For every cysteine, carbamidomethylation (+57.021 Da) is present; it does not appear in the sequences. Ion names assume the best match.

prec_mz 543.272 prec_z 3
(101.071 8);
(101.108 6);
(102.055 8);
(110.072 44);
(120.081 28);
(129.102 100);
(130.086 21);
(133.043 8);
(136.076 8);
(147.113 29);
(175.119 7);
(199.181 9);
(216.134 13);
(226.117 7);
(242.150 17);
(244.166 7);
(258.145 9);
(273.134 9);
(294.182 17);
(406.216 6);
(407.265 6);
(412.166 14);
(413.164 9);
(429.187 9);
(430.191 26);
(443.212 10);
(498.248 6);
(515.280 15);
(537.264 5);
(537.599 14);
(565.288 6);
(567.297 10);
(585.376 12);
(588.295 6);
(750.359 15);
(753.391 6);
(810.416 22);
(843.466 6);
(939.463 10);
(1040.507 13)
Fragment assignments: y1+ +K = 147.113, y2+ +F = 294.182, y3+ +L = 407.265, y4+ +C = 567.297, y6+ +SV = 753.391, y7+ +G = 810.416, y8+ +E = 939.463, y9+ +T = 1040.507, y13++ = 750.359, b5+ = 588.295, y1-H2O+ = 129.102, y1-NH3+ = 130.086, b2-H2O+ = 226.117, a1+ = 101.108, a2+ = 216.134, p-H2O+++ = 537.264, p-NH3+++ = 537.599, Imm-E = 102.055, Imm-F = 120.081, Imm-C(cam) = 133.043
Best candidate: KDQ(deam)SKTEGSVCLFK - 99%
Modifications: deamidation on Q3 | Chemical formula: C69H114N18O25S | Theoretical neutral mass: 1626.7923 Da | Explained intensity: 59% | Backbone bonds with an ion: 9 of 13 | Protein: A-kinase anchor protein 4 (AKAP4, Q5JQC9)

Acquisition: Sample: Homo sapiens. Recorded for this sample: material: ejaculated spermatozoa. The sample was digested using trypsin. Fragmentation used: HCD.